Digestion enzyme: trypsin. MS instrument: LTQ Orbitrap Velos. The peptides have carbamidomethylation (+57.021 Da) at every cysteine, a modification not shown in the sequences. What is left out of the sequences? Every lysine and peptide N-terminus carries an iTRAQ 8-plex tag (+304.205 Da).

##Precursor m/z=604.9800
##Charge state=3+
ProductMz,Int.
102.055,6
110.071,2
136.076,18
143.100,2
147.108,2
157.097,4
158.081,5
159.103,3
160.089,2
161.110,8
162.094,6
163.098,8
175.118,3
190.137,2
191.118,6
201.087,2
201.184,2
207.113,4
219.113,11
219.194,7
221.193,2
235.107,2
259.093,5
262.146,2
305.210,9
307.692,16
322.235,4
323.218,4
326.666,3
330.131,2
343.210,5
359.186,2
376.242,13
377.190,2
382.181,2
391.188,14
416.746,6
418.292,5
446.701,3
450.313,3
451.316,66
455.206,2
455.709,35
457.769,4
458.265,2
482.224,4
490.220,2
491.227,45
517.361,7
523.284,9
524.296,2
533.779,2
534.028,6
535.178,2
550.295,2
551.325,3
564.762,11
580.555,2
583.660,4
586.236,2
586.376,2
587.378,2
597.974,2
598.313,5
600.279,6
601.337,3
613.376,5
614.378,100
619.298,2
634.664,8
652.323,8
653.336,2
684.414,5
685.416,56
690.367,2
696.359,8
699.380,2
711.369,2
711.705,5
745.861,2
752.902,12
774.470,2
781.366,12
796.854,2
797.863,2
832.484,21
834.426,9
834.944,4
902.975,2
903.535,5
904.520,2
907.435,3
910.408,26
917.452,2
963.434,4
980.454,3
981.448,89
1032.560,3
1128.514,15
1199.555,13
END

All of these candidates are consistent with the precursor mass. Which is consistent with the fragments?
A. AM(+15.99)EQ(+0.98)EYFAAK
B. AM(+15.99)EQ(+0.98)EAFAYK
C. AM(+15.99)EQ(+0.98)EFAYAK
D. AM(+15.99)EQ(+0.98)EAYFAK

B; AM(+15.99)EQ(+0.98)EAFAYK. How many b and y ions does each candidate match? 7 for A, 15 for B, 10 for C and 10 for D.

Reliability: 0.99
Fragment matches: 102.06 imm(E); 136.08 imm(Y); 191.12 internal AF-CO; 201.09 internal EA; 207.11 internal AY-CO; 219.11 internal AF; 235.11 internal AY; 259.09 internal EQ(+0.98); 305.21 tag ion; 307.69 y2(2+); 330.13 internal Q(+0.98)EA; 343.21 y3(2+); 416.75 y4(2+); 451.32 y1; 523.28 b2; 614.38 y2; 652.32 b3; 685.42 y3; 781.37 b4; 832.48 y4; 910.41 b5; 917.45 b6-CH4SO; 963.43 b6-H2O; 981.45 b6; 1032.56 y6; 1128.51 b7; 1199.56 b8